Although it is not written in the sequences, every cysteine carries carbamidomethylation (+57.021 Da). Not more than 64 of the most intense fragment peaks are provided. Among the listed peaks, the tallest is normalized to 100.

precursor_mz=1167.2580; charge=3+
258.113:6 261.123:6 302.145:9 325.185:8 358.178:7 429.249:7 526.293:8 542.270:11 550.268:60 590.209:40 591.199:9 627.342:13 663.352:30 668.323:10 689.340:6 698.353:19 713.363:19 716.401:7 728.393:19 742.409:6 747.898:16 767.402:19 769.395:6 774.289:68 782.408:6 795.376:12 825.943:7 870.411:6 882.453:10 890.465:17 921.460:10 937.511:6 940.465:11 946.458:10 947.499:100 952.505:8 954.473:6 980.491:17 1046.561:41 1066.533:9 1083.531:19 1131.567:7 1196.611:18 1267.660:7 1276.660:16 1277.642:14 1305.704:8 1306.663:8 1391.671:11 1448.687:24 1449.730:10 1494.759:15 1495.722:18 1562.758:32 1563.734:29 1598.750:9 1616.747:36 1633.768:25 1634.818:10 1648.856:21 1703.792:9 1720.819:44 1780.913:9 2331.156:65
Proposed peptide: NSKPVTTPEEIAQVATISANGDTEVGNIISNAMK
Conf.: 99%
Alternatives: -
Calculated mass: 3498.7512 Da
Error: +0.3 ppm
Explained intensity: 55%
Bond coverage: 20 of 33
Protein's organism: Danio rerio
Precursor neutral mass: 3498.752 Da
Marked peaks: 947.499 y9; 550.268 y5; 1720.819 y17; 1046.561 y10; 1616.747 y16-NH3; 1562.758 y15; 663.352 y6; 1633.768 y16; 1448.687 y14; 1648.856 b16-H2O; 728.393 b7; 1083.531 b10; 698.353 b13++; 1196.611 b11; 890.465 y8; 747.898 b14++; 1276.660 y12; 1494.759 b14; 627.342 b6; 542.270 b10++; 1391.671 y13; 668.323 int(PEEIAQ); 1703.792 y17-NH3; 526.293 b5; 1267.660 b12; 954.473 b9; 261.123 y2-NH3

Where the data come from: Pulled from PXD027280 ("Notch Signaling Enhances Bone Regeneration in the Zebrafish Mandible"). Derived from Danio rerio. The sample: material: regenerating mandible tissue. Proteins were subjected to digestion with trypsin. Spectra were acquired on Q Exactive HF. Fragments with a clear isotope pattern were recalculated as singly charged ions.